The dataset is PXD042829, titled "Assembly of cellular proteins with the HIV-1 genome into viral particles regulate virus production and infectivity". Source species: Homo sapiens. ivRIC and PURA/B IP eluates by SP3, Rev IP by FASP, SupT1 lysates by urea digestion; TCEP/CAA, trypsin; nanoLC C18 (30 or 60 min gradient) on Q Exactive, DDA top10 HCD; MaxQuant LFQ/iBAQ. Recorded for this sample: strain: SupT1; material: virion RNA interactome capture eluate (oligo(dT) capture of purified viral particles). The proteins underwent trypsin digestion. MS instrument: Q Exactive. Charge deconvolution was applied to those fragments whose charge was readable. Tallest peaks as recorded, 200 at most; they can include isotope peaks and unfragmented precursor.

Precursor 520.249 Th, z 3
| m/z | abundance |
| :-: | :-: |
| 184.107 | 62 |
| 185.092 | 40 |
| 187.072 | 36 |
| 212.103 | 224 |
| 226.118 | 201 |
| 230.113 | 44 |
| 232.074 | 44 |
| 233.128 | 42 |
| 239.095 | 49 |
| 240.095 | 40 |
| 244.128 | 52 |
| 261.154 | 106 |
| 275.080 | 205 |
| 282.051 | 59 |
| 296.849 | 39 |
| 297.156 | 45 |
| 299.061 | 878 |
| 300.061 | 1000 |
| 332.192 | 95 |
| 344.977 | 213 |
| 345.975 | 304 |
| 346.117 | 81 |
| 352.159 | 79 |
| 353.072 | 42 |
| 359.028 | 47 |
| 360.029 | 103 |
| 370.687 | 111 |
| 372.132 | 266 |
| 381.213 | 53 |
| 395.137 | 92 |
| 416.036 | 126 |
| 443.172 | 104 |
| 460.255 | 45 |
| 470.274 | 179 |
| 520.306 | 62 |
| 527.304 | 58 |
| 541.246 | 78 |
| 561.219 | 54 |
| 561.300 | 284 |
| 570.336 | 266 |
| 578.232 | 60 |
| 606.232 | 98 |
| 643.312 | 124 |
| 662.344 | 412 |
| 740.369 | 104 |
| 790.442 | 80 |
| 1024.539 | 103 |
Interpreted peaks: 261.154 y2 +NK, 332.192 y3 +A, 460.255 y4 +Q, 561.300 y5 +T, 662.344 y6 +T, 790.442 y7 +K, 1024.539 y9 +AY, 606.232 b5, 244.128 y2-NH3, 541.246 b9-H2O++, 233.128 a2, 346.117 internal NC[+57.0215]A, 372.132 internal PNC[+57.0215], 395.137 internal C[+57.0215]AY, 443.172 internal PNC[+57.0215]A
Proposed peptide: YPNC[+57.0215]AYKTTQANK
Probability: 0.99
Mods: carbamidomethylation on C4 | Backbone bonds with an ion: 8 of 12 | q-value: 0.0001 | Source protein: Ribonuclease pancreatic (RNASE1, P61823) | Protein positions: 118-130 | Precursor neutral mass: 1557.725 Da